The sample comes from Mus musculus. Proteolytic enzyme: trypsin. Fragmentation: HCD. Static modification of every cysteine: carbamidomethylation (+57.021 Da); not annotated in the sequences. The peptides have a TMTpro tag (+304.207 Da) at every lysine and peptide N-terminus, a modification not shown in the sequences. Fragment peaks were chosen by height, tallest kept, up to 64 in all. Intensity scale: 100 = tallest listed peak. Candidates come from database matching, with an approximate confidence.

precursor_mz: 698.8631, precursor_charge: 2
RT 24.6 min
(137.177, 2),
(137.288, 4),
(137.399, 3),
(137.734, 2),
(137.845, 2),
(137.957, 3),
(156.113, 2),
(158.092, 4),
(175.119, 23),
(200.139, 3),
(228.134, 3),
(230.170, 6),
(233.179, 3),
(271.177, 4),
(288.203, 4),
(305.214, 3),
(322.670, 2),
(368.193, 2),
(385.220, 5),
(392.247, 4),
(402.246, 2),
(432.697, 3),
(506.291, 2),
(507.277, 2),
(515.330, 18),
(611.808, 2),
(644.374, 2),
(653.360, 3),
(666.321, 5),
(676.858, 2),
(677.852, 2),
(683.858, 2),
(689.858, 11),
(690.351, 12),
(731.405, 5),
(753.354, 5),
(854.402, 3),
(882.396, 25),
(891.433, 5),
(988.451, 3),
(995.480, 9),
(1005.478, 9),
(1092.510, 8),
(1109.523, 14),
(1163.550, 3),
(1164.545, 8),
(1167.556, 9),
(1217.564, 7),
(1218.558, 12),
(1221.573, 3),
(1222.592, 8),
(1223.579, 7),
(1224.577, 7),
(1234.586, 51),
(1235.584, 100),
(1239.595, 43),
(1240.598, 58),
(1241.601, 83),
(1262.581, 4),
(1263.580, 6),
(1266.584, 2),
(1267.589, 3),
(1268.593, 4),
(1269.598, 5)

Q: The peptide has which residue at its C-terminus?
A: Arginine, R.

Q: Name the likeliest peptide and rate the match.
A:
  SNCSELNLR (confidence 99%)

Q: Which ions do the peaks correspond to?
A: 175.119 is y1; 288.203 is y2; 402.246 is y3; 515.330 is y4; 644.374 is y5; 731.405 is y6; 891.433 is y7; 1005.478 is y8; 392.247 is b1; 506.291 is b2; 666.321 is b3; 753.354 is b4; 882.396 is b5; 995.480 is b6; 1109.523 is b7; 158.092 is y1-NH3; 271.177 is y2-NH3; 385.220 is y3-NH3; 988.451 is y8-NH3; 854.402 is a5; 689.858 is parent-H2O++; 690.351 is parent-NH3++; 305.214 is cleaved tag

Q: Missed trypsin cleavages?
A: Count: 0.